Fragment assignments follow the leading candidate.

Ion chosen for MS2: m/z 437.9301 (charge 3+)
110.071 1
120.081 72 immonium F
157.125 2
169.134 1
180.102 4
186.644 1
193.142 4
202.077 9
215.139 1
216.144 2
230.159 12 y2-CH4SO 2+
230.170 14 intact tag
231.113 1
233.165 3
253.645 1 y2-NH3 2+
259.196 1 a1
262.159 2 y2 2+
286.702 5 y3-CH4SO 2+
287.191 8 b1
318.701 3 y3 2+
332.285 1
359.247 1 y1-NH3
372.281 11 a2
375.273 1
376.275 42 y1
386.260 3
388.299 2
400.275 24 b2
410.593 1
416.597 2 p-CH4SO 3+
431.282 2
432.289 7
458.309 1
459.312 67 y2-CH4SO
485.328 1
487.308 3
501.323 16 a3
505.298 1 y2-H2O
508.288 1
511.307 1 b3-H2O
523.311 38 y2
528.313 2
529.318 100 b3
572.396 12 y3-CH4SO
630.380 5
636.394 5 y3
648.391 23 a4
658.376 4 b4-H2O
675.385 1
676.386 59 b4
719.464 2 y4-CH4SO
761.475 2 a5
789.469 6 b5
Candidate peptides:
#1 (tmt)-GIEFLM(ox)K(tmt), 0.99
Molecular formula: C55[13C]8H104N10[15N]2O15S | Calculated monoisotopic mass: 1310.7674 Da | Mass error: +0.8 ppm | Intensity explained: 90% | Order taken from the database: none

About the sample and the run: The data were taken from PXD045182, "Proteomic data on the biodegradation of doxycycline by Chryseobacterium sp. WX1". The sample analysed here came from Chryseobacterium sp. P567. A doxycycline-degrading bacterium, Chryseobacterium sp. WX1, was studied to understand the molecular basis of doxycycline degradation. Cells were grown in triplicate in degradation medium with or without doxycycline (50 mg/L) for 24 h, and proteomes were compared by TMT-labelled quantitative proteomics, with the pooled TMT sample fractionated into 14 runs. Conditions of this sample: strain: WX1; material: cells; time: 24 h; medium: doxycycline degradation medium. The peptides come from proteins digested with trypsin. Instrument: Orbitrap Exploris 480 (fragmentation by HCD).